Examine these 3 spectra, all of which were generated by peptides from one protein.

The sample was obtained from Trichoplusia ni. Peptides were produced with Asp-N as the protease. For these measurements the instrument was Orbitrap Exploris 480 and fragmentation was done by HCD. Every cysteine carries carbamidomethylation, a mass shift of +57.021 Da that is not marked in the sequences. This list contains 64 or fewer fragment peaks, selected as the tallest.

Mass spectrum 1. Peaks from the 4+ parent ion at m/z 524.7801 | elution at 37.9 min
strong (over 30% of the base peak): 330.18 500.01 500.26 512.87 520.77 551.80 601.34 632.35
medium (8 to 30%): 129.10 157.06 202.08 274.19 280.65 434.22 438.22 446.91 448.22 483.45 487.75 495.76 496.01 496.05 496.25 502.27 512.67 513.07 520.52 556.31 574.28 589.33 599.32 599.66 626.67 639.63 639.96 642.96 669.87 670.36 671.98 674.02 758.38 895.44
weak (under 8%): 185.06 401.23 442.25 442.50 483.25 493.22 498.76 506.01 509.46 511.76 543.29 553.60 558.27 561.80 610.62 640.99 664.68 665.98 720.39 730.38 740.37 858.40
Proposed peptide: SNEARVTHVKVSENRDRV
Estimated probability: 99%
Peak identities: {"551.80": "y9^2", "601.34": "y10^2", "632.35": "y16^3", "330.18": "y5^2", "520.77": "precursor-NH3^4 M+1", "520.52": "precursor-NH3^4", "487.75": "y8^2", "448.22": "b8^2", "589.33": "y15^3", "670.36": "y17^3", "758.38": "b7", "202.08": "b2", "895.44": "b8", "438.22": "y7^2", "669.87": "y11^2", "446.91": "y11^3", "274.19": "y2", "543.29": "y9-NH3^2", "558.27": "b5", "730.38": "a7", "401.23": "y10^3", "858.40": "y7-NH3", "740.37": "b7-H2O", "442.50": "y15^4 M+1", "442.25": "y15^4", "185.06": "b2-NH3", "720.39": "y12^2", "561.80": "b10^2"}

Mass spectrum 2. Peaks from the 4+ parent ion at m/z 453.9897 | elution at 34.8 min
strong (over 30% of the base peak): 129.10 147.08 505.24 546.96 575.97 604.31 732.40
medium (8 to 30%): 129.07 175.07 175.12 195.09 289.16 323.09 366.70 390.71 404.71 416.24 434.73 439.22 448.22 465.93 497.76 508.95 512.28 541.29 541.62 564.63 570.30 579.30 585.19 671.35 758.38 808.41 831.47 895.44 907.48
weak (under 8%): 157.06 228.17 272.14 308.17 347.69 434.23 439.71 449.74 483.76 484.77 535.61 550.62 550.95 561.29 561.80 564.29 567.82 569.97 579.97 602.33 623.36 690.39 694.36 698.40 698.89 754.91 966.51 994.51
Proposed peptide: SSNEARVTHVKVSENR
Estimated probability: 99%
Peak identities: {"575.97": "y15^3", "604.31": "y5", "732.40": "y6", "546.96": "y14^3", "147.08": "a2", "505.24": "y4", "289.16": "y2", "366.70": "y6^2", "465.93": "y12^3", "175.07": "b2", "831.47": "y7", "508.95": "y13^3", "416.24": "y7^2", "175.12": "y1", "449.74": "precursor-NH3^4", "484.77": "y8^2", "698.40": "y12^2", "157.06": "b2-H2O", "228.17": "internal-VK", "272.14": "y2-NH3"}

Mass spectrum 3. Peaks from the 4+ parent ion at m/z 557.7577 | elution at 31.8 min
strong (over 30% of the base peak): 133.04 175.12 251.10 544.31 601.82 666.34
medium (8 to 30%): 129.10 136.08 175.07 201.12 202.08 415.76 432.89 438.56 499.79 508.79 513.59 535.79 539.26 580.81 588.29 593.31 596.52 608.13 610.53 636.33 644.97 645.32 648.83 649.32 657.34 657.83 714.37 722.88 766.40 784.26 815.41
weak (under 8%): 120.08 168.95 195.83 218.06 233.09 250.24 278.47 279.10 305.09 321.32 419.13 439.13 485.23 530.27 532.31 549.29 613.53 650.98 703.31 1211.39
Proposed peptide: DYCGSNSLEDAGENTKRRR
Estimated probability: 99%
Peak identities: {"666.34": "y11^2", "251.10": "a2", "601.82": "y10^2", "544.31": "y9^2", "175.12": "y1", "133.04": "imm C(cam)", "657.83": "y11-NH3^2", "657.34": "y11-H2O^2", "722.88": "y12^2", "766.40": "y13^2", "784.26": "b7", "136.08": "imm Y", "508.79": "y8^2", "535.79": "y9-NH3^2", "593.31": "y10-NH3^2", "201.12": "internal-SL", "499.79": "y8-H2O^2", "202.08": "internal-SN", "714.37": "y12-NH3^2", "415.76": "y6^2", "305.09": "internal-CGS", "279.10": "b2", "218.06": "internal-CG", "419.13": "internal-CGSN", "439.13": "b3", "549.29": "y14^3"}

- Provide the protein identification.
  Uncharacterized protein LOC113496134 (LOC113496134, A0A7E5VRY9).

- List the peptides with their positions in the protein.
  SSNEARVTHVKVSENR (3-18), SNEARVTHVKVSENRDRV (4-21), DYCGSNSLEDAGENTKRRR (23-41).

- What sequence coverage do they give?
  Coverage: 38 of 1050 residues, 4%.